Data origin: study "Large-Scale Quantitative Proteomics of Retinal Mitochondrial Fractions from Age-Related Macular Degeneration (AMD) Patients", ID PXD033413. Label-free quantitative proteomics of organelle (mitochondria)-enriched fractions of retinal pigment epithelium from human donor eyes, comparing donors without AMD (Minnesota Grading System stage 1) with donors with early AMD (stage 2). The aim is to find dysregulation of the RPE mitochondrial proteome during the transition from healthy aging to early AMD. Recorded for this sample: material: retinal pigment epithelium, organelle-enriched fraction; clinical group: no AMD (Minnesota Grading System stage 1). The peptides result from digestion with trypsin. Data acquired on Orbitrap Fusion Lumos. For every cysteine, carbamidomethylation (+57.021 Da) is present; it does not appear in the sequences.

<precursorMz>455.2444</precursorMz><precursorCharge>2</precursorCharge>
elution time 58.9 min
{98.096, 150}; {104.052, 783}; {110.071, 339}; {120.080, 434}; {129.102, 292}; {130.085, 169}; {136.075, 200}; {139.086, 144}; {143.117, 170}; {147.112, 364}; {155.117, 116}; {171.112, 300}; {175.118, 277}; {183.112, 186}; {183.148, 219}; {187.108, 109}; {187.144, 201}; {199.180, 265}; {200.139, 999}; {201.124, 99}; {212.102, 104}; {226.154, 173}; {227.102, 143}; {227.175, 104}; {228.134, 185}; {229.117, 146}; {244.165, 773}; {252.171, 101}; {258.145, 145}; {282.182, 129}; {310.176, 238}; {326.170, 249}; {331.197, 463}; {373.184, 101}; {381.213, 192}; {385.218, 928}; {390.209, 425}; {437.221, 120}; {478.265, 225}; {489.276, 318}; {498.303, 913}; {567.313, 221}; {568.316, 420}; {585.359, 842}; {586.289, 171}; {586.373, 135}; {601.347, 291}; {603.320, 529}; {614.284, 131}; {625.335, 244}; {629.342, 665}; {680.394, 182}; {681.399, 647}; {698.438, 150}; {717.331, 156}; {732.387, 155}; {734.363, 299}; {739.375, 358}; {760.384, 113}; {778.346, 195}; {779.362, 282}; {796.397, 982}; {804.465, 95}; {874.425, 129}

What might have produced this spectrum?
LGNFFSPK
Probability correct: 99%

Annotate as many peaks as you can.
120.080 is immonium F; 129.102 is y1-H2O; 130.085 is y1-NH3; 143.117 is a2; 147.112 is y1; 171.112 is b2; 226.154 is y2-H2O; 244.165 is y2; 331.197 is y3; 478.265 is y4; 625.335 is y5; 739.375 is y6; 796.397 is y7

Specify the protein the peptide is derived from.
Ras GTPase-activating-like protein IQGAP1 (IQGAP1, P46940), residues 81 to 88.

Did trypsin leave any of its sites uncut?
None were missed.